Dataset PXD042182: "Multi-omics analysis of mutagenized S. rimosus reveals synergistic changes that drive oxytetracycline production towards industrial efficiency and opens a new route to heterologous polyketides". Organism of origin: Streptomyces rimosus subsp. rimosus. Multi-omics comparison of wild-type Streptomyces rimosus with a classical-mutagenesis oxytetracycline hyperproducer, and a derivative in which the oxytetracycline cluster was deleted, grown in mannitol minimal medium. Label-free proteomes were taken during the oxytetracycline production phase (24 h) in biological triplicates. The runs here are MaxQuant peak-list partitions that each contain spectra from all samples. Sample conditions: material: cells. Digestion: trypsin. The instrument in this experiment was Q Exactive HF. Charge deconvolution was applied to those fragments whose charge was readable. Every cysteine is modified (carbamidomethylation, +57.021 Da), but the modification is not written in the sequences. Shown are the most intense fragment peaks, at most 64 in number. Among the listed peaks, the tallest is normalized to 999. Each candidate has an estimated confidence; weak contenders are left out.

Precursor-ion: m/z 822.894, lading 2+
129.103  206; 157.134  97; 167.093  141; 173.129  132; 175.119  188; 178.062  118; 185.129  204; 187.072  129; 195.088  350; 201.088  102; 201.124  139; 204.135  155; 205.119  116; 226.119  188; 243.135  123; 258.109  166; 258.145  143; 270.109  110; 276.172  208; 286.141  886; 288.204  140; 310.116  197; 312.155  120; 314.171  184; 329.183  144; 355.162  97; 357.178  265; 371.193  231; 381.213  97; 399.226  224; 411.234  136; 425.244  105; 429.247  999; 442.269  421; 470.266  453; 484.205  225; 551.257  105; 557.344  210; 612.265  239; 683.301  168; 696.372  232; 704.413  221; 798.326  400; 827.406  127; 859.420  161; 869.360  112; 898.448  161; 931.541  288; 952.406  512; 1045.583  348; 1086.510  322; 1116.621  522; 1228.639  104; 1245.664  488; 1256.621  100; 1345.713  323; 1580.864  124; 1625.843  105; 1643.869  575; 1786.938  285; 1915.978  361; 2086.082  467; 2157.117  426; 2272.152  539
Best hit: ASTEGLGMAMPEPTPR (good, 90%)
Intensity explained: 10%; Backbone bonds with an ion: 7 of 15; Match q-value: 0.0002; Protein: Alpha/beta hydrolase family protein (SRIMR7_03840, A0ABY3YTZ7); Location: 177-192; Stretches of unproven order: A1-E4, G5-L6, G7-M8, P11-E12, P13-P15
Peak annotations: 175.12 -> y1 | 470.27 -> y4 | 696.37 -> y6 | 827.41 -> y7 | 898.45 -> y8 | 1086.51 -> y10 | 1256.62 -> y12